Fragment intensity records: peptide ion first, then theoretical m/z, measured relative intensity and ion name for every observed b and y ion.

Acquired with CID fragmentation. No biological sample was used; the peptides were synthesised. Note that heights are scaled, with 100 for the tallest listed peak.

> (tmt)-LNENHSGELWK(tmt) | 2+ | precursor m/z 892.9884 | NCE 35
* 343.254 / 21 "b1"
* 376.276 / 70 "y1"
* 457.297 / 27 "b2"
* 474.771 / 5 "y6++"
* 543.301 / 7 "y7++"
* 555.773 / 17 "b8++"
* 562.355 / 73 "y2"
* 586.340 / 62 "b3"
* 600.322 / 4 "y8++"
* 612.315 / 17 "b9++"
* 675.439 / 93 "y3"
* 700.383 / 60 "b4"
* 705.354 / 7 "b10++"
* 721.865 / 15 "y10++"
* 804.482 / 20 "y4"
* 837.442 / 63 "b5"
* 861.503 / 100 "y5"
* 924.474 / 32 "b6"
* 948.535 / 85 "y6"
* 981.495 / 11 "b7"
* 1085.594 / 58 "y7"
* 1110.538 / 79 "b8"
* 1199.637 / 73 "y8"
* 1223.622 / 52 "b9"
* 1328.680 / 16 "y9"
* 1409.701 / 41 "b10"
* 1442.723 / 31 "y10"

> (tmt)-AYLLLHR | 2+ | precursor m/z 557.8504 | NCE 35
* 175.119 / 24 "y1"
* 301.207 / 14 "b1"
* 312.178 / 5 "y2"
* 407.750 / 3 "y6++"
* 425.262 / 6 "y3"
* 464.271 / 15 "b2"
* 470.795 / 11 "b6++"
* 538.346 / 13 "y4"
* 577.355 / 28 "b3"
* 651.430 / 14 "y5"
* 690.439 / 58 "b4"
* 803.523 / 100 "b5"
* 814.493 / 31 "y6"
* 940.582 / 40 "b6"

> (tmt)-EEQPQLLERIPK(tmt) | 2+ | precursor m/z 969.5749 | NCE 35
* 359.213 / 19 "b1"
* 376.276 / 22 "y1"
* 473.328 / 59 "y2"
* 488.255 / 50 "b2"
* 586.413 / 12 "y3"
* 616.314 / 72 "b3"
* 661.922 / 25 "y9++"
* 676.872 / 28 "b9++"
* 725.951 / 31 "y10++"
* 733.414 / 9 "b10++"
* 742.514 / 56 "y4"
* 781.941 / 12 "b11++"
* 790.472 / 69 "y11++"
* 841.425 / 19 "b5"
* 871.556 / 19 "y5"
* 954.509 / 22 "b6"
* 984.640 / 19 "y6"
* 1067.593 / 22 "b7"
* 1097.724 / 16 "y7"
* 1196.636 / 50 "b8"
* 1225.783 / 3 "y8"
* 1322.836 / 100 "y9"
* 1352.737 / 19 "b9"
* 1450.894 / 25 "y10"
* 1465.821 / 25 "b10"
* 1562.874 / 12 "b11"
* 1579.937 / 12 "y11"

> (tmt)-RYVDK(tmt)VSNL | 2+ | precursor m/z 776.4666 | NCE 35
* 386.271 / 7 "b1"
* 549.335 / 2 "b2"
* 560.848 / 16 "b5++"
* 610.382 / 18 "b6++"
* 648.403 / 6 "b3"
* 653.898 / 11 "b7++"
* 710.919 / 93 "b8++"
* 763.430 / 100 "b4"
* 789.503 / 96 "y5"
* 904.530 / 7 "y6"
* 1003.599 / 3 "y7"
* 1166.662 / 12 "y8"
* 1219.756 / 1 "b6"
* 1306.788 / 1 "b7"

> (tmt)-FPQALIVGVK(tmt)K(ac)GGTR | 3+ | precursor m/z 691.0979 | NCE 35
* 377.239 / 17 "b1"
* 390.210 / 3 "y4"
* 508.824 / 2 "y7++"
* 537.335 / 8 "y8++"
* 560.315 / 4 "y5"
* 586.869 / 3 "y9++"
* 602.350 / 4 "b3"
* 643.411 / 1 "y10++"
* 673.387 / 14 "b4"
* 699.953 / 3 "y11++"
* 735.472 / 6 "y12++"
* 756.489 / 5 "b10++"
* 786.471 / 12 "b5"
* 799.501 / 4 "y13++"
* 841.542 / 7 "b11++"
* 848.028 / 100 "y14++"
* 870.053 / 3 "b12++"
* 898.564 / 1 "b13++"
* 899.555 / 7 "b6"
* 917.573 / 3 "y6"
* 949.087 / 7 "b14++"
* 998.624 / 4 "b7"
* 1016.641 / 3 "y7"
* 1055.645 / 2 "b8"
* 1073.663 / 11 "y8"
* 1172.731 / 6 "y9"
* 1285.815 / 2 "y10"

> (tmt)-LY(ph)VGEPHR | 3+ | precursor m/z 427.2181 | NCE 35
* 156.593 / 2 "y2++"
* 175.119 / 13 "y1"
* 205.119 / 57 "y3++"
* 298.151 / 5 "y5++"
* 312.178 / 14 "y2"
* 343.254 / 6 "b1"
* 347.685 / 1 "y6++"
* 409.231 / 100 "y3"
* 538.273 / 5 "y4"
* 553.268 / 9 "b7++"
* 586.284 / 28 "b2"
* 595.295 / 12 "y5"
* 685.352 / 34 "b3"
* 742.374 / 32 "b4"
* 871.416 / 30 "b5"

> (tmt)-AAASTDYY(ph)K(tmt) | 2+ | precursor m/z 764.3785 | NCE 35
* 301.207 / 8 "b1"
* 372.244 / 10 "b2"
* 376.276 / 7 "y1"
* 443.282 / 11 "b3"
* 530.314 / 8 "b4"
* 614.278 / 1 "y8++"
* 619.305 / 5 "y2"
* 631.361 / 5 "b5"
* 746.388 / 100 "b6"
* 782.369 / 40 "y3"
* 897.396 / 8 "y4"
* 909.452 / 4 "b7"
* 998.443 / 7 "y5"
* 1085.475 / 13 "y6"
* 1152.481 / 3 "b8"
* 1156.512 / 6 "y7"
* 1227.550 / 8 "y8"